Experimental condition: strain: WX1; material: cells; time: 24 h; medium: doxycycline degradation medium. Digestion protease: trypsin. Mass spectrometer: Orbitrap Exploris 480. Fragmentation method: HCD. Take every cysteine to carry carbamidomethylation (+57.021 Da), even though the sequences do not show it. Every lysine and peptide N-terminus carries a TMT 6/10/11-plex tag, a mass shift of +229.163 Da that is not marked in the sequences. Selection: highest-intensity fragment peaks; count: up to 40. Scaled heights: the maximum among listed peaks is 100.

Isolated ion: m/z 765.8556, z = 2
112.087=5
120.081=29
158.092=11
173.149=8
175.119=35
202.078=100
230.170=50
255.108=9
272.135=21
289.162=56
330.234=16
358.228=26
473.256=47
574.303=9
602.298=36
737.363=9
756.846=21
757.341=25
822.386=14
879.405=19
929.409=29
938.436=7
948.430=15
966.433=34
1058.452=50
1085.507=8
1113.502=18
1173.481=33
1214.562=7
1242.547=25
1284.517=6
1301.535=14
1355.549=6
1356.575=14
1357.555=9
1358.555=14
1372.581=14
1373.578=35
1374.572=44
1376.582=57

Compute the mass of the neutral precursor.
Multiplying (m/z − 1.00728) by 2 gives a neutral mass of 1529.697 Da.

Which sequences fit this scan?
QDEYGGSFENR 99%

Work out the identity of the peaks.
175.119 [y1] | 289.162 [y2] | 929.409 [y8] | 1058.452 [y9] | 1173.481 [y10] | 358.228 [b1] | 473.256 [b2] | 602.298 [b3] | 822.386 [b5] | 879.405 [b6] | 966.433 [b7] | 1113.502 [b8] | 1242.547 [b9] | 158.092 [y1-NH3] | 272.135 [y2-NH3] | 948.430 [b7-H2O] | 330.234 [a1] | 574.303 [a3] | 938.436 [a7] | 1085.507 [a8] | 756.846 [precursor-H2O 2+] | 757.341 [precursor-NH3 2+] | 112.087 [R-NH3 immonium] | 120.081 [F immonium] | 230.170 [whole tag]

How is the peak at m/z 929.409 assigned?
m/z: 929.409 | Ion: y8 | Description: the last 8 residues (YGGSFENR), charge 1+

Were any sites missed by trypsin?
No, none.

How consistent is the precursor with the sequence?
Referenced to the computed m/z of 765.8547, the error is +1.1 ppm.

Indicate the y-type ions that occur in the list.
y1, y2, y8, y9 and y10.